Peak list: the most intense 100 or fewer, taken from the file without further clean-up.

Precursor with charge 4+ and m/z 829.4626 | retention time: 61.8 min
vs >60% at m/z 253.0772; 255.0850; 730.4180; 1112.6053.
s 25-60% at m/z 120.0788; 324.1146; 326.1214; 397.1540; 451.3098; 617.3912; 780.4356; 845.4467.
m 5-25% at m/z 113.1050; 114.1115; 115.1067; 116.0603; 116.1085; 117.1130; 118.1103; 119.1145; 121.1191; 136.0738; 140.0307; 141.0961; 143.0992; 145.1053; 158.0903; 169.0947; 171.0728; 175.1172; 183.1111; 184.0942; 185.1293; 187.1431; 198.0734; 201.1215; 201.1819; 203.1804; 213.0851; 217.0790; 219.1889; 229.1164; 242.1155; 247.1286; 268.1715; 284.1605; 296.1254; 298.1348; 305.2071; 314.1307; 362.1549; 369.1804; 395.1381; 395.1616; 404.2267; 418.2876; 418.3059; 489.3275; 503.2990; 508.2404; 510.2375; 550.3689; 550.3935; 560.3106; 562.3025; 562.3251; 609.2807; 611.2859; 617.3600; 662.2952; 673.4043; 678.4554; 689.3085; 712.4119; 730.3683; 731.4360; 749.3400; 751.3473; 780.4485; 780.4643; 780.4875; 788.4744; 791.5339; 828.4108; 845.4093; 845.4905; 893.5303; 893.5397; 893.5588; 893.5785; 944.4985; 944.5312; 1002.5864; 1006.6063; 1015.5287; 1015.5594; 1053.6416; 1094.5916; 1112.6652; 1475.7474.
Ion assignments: 113.11 = tag reporter | 114.11 = tag reporter | 115.11 = tag reporter | 116.11 = tag reporter | 117.11 = tag reporter | 118.11 = tag reporter | 119.11 = tag reporter | 121.12 = tag reporter | 136.07 = imm(Y) | 451.31 = y1 | 489.33 = b2 | 550.39 = y2 | 617.39 = b3 | 678.46 = y3 | 780.45 = b4 | 791.53 = y4 | 893.54 = b5 | 1006.61 = b6 | 1053.64 = y6
Peptide: (itraq8)-LAQYILQVTGESIDPDTLFDIQVK(itraq8) (very likely, 90%)
Calculated mass: 3313.8271 Da; Matched intensity: 16%; Precursor neutral mass: 3313.821 Da; Order taken from the database: L1-A2, Q7-L18, F19-D20

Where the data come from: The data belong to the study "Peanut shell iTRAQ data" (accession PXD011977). The sample was obtained from Arachis hypogaea. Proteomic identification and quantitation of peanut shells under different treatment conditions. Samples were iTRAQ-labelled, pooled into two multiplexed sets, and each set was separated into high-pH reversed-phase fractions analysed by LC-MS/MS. Experimental condition: run type: fraction series; material: shell; extract: high-pH reversed-phase peptide fraction; itraq channels: mixed treatment conditions. Proteins were proteolysed with trypsin. Spectra were acquired on TripleTOF 5600.